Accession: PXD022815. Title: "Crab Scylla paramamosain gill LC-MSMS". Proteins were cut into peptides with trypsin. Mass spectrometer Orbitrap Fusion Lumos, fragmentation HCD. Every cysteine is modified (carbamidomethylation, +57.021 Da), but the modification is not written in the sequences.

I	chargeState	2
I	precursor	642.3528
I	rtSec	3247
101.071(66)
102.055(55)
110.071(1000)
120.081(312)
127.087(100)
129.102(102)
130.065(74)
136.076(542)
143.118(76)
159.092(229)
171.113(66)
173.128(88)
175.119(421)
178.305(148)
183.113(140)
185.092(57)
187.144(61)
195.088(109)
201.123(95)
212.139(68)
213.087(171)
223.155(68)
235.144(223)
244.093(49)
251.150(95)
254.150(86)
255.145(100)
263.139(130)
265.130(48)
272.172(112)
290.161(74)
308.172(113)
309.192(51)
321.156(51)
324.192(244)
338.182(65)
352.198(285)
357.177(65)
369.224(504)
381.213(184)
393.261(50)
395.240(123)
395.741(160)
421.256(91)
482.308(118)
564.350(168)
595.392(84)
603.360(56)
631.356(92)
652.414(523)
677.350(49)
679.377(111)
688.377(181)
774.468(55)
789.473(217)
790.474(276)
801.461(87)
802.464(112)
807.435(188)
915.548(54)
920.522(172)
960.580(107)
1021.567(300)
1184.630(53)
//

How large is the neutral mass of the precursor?
1282.691 Da, obtained as 2 × (m/z − 1.00728).

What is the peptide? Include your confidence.
VYTLQDLLYR [very high]

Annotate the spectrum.
101.071: imm Q | 136.076: imm Y | 175.119: y1 | 235.144: a2 | 263.139: b2 | 321.156: y2-17 | 338.182: y2 | 357.177: int(LQD) | 564.350: y4 | 679.377: y5 | 807.435: y6 | 920.522: y7 | 1021.567: y8 | 1184.630: y9

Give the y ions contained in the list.
y1, y2, y4, y5, y6, y7, y8 and y9.

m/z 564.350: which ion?
m/z 564.350 is assigned as y4, that is, the last 4 residues (LLYR), charge 1+.

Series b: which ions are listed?
b2.